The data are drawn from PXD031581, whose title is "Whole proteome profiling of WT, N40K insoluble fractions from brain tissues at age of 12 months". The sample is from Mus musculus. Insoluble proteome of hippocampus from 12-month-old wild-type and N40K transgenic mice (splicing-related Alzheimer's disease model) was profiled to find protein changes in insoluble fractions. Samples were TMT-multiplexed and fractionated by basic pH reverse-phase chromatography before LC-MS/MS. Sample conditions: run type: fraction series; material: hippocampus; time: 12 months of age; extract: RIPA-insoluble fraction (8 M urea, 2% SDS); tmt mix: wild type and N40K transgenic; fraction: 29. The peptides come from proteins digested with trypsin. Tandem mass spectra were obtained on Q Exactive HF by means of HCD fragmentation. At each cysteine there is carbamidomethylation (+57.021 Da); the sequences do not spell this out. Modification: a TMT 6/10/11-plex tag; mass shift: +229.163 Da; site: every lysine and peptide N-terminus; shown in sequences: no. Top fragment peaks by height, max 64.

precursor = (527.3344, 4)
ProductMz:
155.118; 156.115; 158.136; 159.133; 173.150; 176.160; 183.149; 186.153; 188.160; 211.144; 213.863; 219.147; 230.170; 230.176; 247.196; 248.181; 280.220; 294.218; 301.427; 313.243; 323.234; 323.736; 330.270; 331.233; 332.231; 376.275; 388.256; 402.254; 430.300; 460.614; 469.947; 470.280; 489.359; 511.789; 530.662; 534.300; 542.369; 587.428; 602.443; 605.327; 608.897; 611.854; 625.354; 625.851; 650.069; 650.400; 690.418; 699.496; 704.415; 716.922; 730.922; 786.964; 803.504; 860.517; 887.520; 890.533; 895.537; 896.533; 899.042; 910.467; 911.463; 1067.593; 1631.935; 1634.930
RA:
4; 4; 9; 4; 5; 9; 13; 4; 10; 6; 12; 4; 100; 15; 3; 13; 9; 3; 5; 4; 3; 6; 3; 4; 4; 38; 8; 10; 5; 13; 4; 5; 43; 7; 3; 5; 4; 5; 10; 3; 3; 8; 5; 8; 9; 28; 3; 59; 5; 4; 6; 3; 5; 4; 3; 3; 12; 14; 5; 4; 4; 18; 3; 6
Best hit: KSESCKPILK
Confidence: 0.99
Mods: only the fixed ones
Formula: C83[13C]16H172N18[15N]4O24S
Calculated mass: 2105.3054 Da
Bond coverage: 7 of 9
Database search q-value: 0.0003
Taxon: Mus musculus
Precursor neutral mass: 2105.308 Da
Residues the ladder does not order: S2-E3, C5-K6
Peak identities:
230.170 tag ion
294.218 b1++
376.275 y1
402.254 b3++
469.947 b6+++
470.280 b6+++ isotope
489.359 y2
587.428 b1
602.443 y3
605.327 internal-SCK
608.897 y6++
699.496 y4
704.415 b6++
803.504 b3
890.533 b4